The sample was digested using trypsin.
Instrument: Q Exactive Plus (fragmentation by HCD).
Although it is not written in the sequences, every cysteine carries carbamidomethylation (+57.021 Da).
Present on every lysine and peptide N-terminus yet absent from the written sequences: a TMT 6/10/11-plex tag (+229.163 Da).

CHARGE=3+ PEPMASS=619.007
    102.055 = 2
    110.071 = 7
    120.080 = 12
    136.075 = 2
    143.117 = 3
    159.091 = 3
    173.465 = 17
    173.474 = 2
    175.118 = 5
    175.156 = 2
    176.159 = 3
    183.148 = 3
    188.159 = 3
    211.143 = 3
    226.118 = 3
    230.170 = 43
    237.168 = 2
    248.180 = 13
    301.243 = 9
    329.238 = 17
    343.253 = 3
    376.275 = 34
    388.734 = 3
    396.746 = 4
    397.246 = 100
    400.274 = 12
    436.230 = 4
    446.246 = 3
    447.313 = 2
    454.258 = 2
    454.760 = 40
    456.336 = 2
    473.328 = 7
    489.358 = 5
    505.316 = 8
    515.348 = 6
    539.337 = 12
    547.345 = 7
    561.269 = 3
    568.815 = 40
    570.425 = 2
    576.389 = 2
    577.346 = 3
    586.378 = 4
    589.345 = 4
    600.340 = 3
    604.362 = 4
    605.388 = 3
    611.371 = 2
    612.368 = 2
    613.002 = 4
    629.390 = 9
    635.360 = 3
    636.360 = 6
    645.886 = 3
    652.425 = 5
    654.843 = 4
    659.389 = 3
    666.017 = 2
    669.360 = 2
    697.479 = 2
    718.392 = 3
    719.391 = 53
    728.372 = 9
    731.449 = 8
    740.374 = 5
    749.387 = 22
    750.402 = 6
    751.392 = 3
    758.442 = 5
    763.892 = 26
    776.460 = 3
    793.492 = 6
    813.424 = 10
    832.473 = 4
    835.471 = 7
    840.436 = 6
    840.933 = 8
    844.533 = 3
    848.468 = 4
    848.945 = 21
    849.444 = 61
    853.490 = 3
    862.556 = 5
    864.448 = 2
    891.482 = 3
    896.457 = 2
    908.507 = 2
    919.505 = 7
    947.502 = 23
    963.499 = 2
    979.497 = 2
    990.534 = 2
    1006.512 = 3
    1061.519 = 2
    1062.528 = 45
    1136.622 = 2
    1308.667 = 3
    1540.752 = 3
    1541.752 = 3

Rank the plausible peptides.
VAFGDIDDFNRK
Estimated probability: 0.99

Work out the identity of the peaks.
y1 at 376.28, y4 at 793.49, y4++ at 397.25, y5 at 908.51, y5++ at 454.76, y7 at 1136.62, y7++ at 568.82, y9 at 1308.67, y9++ at 654.84, y10++ at 728.37, y11++ at 763.89, b1 at 329.24, b2 at 400.27, b3 at 547.35, b4 at 604.36, b5 at 719.39, b6 at 832.47, b7 at 947.50, b8 at 1062.53, b11++ at 740.37, y2-NH3 at 515.35, y3-NH3 at 629.39, y4-NH3 at 776.46, y4-NH3++ at 388.73, y5-NH3 at 891.48, y5-NH3++ at 446.25, y6-NH3 at 1006.51, a1 at 301.24, a7 at 919.51, precursor-H2O+++ at 613.00, imm F at 120.08, intact tag at 230.17